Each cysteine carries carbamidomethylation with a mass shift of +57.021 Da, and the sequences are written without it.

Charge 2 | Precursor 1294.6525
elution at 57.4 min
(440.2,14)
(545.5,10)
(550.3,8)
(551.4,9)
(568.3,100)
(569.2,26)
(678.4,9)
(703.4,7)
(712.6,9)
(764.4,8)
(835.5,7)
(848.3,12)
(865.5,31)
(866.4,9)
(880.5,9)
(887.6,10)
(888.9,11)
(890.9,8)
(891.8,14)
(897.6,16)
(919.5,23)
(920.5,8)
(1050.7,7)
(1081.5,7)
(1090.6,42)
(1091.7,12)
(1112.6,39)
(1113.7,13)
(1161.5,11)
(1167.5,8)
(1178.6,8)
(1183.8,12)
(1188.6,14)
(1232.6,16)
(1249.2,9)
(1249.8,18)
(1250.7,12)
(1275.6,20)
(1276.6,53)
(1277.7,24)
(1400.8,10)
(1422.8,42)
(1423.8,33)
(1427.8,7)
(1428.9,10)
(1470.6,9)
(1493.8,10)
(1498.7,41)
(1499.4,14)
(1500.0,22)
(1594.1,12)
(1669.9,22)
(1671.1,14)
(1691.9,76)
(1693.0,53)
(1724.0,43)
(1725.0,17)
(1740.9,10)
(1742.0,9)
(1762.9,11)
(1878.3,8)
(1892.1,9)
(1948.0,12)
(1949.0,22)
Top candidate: unassigned
Neutral mass: 2587.290 Da

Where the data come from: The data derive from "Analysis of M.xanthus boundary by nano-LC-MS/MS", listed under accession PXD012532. Taxon: Myxococcus xanthus DK 1622. Conditions of this sample: strain: DK1622; material: colony cells from interaction zone; medium: CTT agar (1.5%); pairing: wild type with wild type (non-boundary); genotype: wild type. Enzymatic digestion was performed using trypsin. The peptide ions were fragmented by CID; the mass spectrometer was LTQ Orbitrap Velos. MS2 resolution: low (0.5 m/z tolerance).